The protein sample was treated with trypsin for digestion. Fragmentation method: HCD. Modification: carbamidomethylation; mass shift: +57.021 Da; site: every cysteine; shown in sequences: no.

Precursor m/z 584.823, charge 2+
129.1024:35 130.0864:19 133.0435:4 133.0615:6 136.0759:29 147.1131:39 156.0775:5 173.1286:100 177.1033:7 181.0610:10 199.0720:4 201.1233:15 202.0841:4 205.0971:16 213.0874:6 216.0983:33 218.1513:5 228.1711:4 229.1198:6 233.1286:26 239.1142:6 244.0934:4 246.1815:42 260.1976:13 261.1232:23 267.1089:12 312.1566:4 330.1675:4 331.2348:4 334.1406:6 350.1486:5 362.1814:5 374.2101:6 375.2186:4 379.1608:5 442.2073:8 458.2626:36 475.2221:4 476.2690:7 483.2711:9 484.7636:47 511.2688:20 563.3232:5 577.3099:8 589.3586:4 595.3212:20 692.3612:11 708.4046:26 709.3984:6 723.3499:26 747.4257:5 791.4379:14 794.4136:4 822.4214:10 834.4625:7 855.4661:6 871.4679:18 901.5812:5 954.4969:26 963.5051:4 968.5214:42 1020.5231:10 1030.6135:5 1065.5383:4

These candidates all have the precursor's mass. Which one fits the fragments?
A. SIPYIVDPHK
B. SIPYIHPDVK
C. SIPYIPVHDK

B
Matching the b and y ions to the spectrum gives 7 for A, 9 for B and 7 for C.

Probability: 0.99
Interpreted peaks: 129.1024 [y1-H2O]; 130.0864 [y1-NH3]; 136.0759 [imm Y]; 147.1131 [y1]; 173.1286 [a2]; 201.1233 [b2]; 213.0874 [int(PD)]; 228.1711 [y2-H2O]; 233.1286 [int(PY-CO)]; 246.1815 [y2]; 261.1232 [int(PY)]; 312.1566 [int(PDV)]; 350.1486 [int(HPD)]; 374.2101 [int(IPY)]; 458.2626 [y4]; 484.7636 [y8++]; 511.2688 [int(PYIH)]; 577.3099 [y5-H2O]; 595.3212 [y5]; 708.4046 [y6]; 723.3499 [int(PYIHPD)]; 871.4679 [y7]; 968.5214 [y8]
Another precursor seems to contribute: SQYVETMLAK, charge 2, m/z 585.30; its peaks: 216.0983 [b2]; 218.1513 [y2]; 331.2348 [y3]; 379.1608 [b3]; 563.3232 [y5]; 692.3612 [y6]; 791.4379 [y7]; 954.4969 [y8]